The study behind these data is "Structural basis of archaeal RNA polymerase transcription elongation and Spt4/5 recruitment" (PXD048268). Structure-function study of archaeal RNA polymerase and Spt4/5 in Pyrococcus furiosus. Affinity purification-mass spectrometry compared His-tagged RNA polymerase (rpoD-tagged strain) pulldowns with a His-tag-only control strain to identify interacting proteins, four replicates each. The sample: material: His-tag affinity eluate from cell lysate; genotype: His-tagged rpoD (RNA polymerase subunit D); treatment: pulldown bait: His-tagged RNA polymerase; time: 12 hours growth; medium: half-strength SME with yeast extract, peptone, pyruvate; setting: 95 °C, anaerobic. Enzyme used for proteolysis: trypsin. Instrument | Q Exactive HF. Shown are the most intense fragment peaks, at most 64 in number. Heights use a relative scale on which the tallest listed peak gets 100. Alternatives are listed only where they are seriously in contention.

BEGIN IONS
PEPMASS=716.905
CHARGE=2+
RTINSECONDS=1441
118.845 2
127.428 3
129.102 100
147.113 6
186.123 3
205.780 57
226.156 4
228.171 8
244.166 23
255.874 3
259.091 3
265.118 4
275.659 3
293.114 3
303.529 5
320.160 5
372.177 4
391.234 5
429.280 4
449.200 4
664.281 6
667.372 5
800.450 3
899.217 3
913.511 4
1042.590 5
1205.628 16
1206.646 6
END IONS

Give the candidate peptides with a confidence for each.
VKYELEEIGKPK [99%]

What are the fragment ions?
147.113 = y1, 244.166 = y2, 429.280 = y4, 800.450 = y7, 667.372 = y11++, 228.171 = b2, 391.234 = b3, 129.102 = y1-H2O, 226.156 = y2-H2O, 372.177 = int ELE

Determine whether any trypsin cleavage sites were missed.
The number of missed sites is 1: after K2.

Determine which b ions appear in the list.
b2 and b3.